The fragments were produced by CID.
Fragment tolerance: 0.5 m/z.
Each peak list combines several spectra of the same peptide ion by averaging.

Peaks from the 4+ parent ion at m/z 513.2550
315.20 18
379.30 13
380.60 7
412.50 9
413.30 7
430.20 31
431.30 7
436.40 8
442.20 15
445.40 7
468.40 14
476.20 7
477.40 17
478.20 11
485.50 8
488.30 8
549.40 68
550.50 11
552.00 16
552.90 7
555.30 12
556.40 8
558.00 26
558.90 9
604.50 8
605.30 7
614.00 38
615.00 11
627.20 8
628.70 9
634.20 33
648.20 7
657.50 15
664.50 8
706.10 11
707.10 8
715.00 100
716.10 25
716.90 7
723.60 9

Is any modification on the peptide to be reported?
Yes (oxidation on M17).

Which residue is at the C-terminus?
R, that is, arginine.

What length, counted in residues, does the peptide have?
The peptide has 18 residues.

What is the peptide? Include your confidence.
1) RVEGISALRDESDKDGM(+15.99)R (confidence 99%)

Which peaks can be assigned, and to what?
y3 (379.30) | b4 (442.20) | b5 (555.30) | b10^2+ (549.40) | b11^2+ (614.00) | b12^2+ (657.50) | b13^2+ (715.00) | y4-H2O (476.20)

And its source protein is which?
DNA gyrase subunit A (gyrA, P0AES4), residues 285 to 302.

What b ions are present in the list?
b4, b5, b10, b11, b12 and b13.

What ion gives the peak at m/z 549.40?
The ion b10^2+ accounts for m/z 549.40: the first 10 residues (RVEGISALRD), charge 2+.